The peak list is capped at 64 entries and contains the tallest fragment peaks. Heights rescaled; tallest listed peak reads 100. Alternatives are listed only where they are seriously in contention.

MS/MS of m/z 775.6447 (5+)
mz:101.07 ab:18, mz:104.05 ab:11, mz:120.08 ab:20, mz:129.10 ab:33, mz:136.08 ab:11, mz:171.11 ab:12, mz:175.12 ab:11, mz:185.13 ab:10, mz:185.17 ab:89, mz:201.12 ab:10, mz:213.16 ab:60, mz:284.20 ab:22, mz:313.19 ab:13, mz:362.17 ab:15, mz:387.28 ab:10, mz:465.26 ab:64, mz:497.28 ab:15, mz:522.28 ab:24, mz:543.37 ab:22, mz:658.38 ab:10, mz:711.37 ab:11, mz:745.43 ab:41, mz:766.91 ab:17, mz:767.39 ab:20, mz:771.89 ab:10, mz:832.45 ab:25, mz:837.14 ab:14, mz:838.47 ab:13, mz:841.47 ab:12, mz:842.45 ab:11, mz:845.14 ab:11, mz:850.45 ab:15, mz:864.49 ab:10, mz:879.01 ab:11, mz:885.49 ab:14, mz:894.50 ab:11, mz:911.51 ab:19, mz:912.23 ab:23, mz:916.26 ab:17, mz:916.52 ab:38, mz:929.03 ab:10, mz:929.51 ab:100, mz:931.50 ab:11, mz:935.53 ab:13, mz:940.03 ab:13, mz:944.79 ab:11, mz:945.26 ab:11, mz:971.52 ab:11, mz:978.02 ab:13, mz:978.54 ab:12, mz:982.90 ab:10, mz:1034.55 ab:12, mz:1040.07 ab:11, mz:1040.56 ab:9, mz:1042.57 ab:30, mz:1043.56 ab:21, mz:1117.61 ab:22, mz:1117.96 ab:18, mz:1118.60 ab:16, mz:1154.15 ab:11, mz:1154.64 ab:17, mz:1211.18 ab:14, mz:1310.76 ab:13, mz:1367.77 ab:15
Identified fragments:
175.12: y1
387.28: y3
543.37: y5
745.43: y7
832.45: y8
929.51: y9
465.26: y9²⁺
1043.56: y10
522.28: y10²⁺
885.49: y17²⁺
213.16: b2
284.20: b3
911.51: y9-H2O
1154.15: y22-NH3²⁺
185.17: a2
171.11: int(LG)
185.13: int(LA)
201.12: int(SI)
313.19: int(AIQ)
101.07: imm Q
1154.64: y22-NH3²⁺ isotope
Suggested sequence: VLAIQPWDKTTLPSIEKAILKSDLGLNPSSDGVVIR (confidence 0.90)
Precursor error: +6.6 ppm; Protein: Ribosome-recycling factor (frr, A0A8S0WHA8); Taxon: Acididesulfobacillus acetoxydans; Residues whose order the peaks leave open: V1-L2, I4-I19, L20-L26, S30-D31, G32-V33, V34-I35

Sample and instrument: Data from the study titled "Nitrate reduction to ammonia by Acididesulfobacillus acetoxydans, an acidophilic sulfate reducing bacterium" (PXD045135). organism=Acididesulfobacillus acetoxydans. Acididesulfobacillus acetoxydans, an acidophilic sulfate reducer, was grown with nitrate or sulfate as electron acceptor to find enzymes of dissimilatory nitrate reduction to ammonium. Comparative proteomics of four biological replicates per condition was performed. Experimental condition: strain: DSM 29876; material: cells; medium: anoxic basal medium with glycerol and yeast extract; time: mid-exponential phase; treatment: sulfate as electron acceptor (20 mM sulfate). The proteins underwent trypsin digestion. Tandem mass spectra were obtained on Orbitrap Exploris 480 by means of HCD fragmentation.